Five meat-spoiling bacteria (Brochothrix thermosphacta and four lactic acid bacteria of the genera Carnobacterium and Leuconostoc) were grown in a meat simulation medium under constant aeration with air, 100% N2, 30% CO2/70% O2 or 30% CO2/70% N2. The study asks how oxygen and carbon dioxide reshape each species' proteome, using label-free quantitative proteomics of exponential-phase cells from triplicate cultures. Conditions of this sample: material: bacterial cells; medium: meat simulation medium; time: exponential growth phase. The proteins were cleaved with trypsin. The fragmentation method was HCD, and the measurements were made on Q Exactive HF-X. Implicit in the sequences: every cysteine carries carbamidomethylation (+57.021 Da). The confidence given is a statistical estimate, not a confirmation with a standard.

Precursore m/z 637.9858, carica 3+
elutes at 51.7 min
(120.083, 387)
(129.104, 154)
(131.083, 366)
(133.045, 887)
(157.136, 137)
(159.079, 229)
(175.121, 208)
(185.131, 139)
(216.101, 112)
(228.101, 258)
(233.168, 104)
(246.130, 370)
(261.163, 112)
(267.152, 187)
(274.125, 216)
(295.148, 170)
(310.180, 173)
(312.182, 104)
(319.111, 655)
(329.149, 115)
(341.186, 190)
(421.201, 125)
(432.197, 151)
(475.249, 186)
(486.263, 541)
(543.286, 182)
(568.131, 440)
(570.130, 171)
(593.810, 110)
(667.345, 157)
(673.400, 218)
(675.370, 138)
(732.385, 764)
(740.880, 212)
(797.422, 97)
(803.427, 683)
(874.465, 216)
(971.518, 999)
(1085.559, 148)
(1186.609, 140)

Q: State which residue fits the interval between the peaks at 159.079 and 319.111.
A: A gap of 160.032 fits cysteine (C) with carbamidomethylation, residue mass 160.031.

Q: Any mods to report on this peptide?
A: No, none.

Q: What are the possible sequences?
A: SACLFFTNPAAGSIYHR
Match confidence: 0.99

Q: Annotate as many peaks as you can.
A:
* 175.121 = y1
* 312.182 = y2
* 475.249 = y3
* 675.370 = y5
* 732.385 = y6
* 803.427 = y7
* 874.465 = y8
* 971.518 = y9
* 486.263 = y9^2
* 1085.559 = y10
* 543.286 = y10^2
* 1186.609 = y11
* 593.810 = y11^2
* 667.345 = y12^2
* 740.880 = y13^2
* 797.422 = y14^2
* 159.079 = b2
* 319.111 = b3
* 432.197 = b4
* 131.083 = a2
* 216.101 = int(TN)
* 233.168 = int(LF-CO)
* 246.130 = int(CL-CO)
* 261.163 = int(LF)
* 267.152 = int(FF-CO)
* 274.125 = int(CL)
* 295.148 = int(FF)
* 120.083 = F immonium
* 133.045 = C(cam) immonium

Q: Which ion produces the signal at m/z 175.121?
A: The peak at m/z 175.121 is y1: the last residue (R), charge 1+.

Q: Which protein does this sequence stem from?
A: GNAT family N-acetyltransferase (RAK27_09925, A0AAW9JTX9, Carnobacterium maltaromaticum), residues 229 to 245.

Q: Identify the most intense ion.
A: Ion: y9. m/z: 971.518. Corresponds to the last 9 residues (PAAGSIYHR), charge 1+.